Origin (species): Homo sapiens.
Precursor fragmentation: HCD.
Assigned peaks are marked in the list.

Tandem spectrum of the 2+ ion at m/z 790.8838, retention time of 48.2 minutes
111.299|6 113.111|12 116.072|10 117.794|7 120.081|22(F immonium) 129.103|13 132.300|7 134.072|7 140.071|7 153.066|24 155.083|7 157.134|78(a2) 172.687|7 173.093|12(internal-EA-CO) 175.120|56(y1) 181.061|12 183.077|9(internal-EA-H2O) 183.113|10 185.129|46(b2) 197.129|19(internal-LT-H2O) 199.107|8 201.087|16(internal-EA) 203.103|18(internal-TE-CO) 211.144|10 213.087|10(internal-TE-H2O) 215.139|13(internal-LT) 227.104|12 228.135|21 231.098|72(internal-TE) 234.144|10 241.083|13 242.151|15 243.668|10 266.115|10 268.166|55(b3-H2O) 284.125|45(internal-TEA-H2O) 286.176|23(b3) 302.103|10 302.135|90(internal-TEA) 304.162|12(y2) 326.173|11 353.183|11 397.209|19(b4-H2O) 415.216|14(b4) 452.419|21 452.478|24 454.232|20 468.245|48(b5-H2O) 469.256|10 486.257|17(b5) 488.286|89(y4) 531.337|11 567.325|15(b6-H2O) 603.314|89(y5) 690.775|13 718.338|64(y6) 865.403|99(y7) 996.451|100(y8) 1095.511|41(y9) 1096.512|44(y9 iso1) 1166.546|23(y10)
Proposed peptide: ALTEAVMFDDAIER
Probability: 0.99
Modifications: none
Backbone bonds with an ion: 11 of 13
Species: Homo sapiens
Precursor neutral mass: 1579.753 Da